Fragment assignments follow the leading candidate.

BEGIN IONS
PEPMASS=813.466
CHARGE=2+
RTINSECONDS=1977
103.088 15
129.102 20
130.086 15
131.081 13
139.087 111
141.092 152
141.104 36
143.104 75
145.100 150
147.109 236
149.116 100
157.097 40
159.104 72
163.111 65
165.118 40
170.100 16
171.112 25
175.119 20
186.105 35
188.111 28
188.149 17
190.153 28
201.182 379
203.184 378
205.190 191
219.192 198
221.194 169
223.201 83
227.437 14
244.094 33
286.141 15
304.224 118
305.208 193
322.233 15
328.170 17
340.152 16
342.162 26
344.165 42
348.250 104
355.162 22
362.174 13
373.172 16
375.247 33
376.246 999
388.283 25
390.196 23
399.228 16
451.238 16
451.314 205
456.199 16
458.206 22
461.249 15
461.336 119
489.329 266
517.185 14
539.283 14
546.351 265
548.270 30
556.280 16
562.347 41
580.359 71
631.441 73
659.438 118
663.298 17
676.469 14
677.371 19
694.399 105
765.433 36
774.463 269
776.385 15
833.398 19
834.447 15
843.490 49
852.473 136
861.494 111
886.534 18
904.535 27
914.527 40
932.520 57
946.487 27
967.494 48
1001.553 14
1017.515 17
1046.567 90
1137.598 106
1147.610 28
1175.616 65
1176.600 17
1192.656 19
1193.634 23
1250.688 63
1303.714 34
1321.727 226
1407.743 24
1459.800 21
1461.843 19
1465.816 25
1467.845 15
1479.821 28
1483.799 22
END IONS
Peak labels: 451.314 y1 +K[+304.2054], 580.359 y2 +E, 694.399 y3 +N, 765.433 y4 +A, 852.473 y5 +S, 967.494 y6 +D, 1137.598 y8 +GL, 1250.688 y9 +L, 376.246 b1 +[+304.2054]-A, 489.329 b2 +L, 546.351 b3 +G, 659.438 b4 +L, 774.463 b5 +D, 861.494 b6 +S, 932.520 b7 +A, 1046.567 b8 +N, 1175.616 b9 +E, 562.347 y2-H2O, 677.371 y3-NH3, 834.447 y5-H2O, 843.490 b6-H2O, 914.527 b7-H2O, 348.250 a1, 461.336 a2, 631.441 a4, 904.535 a7, 171.112 int. LG, 373.172 int. GLDS, 305.208 whole tag
Rank 1: [+304.2054]-ALGLDSANEK[+304.2054]
Conf.: confident, 99%
Calculated monoisotopic mass: 1624.9246 Da; Matched intensity: 49%; Protein match: peptidylprolyl isomerase (FKBP5, A0A8C2PHW5); Protein positions: 350-359; Organism: Capra hircus; Neutral mass: 1624.917 Da

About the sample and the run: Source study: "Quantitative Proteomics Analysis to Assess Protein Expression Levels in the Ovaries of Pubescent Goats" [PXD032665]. Taxonomy: Capra hircus. Enzyme used for proteolysis: trypsin. Measurements were performed with Q Exactive HF as the instrument.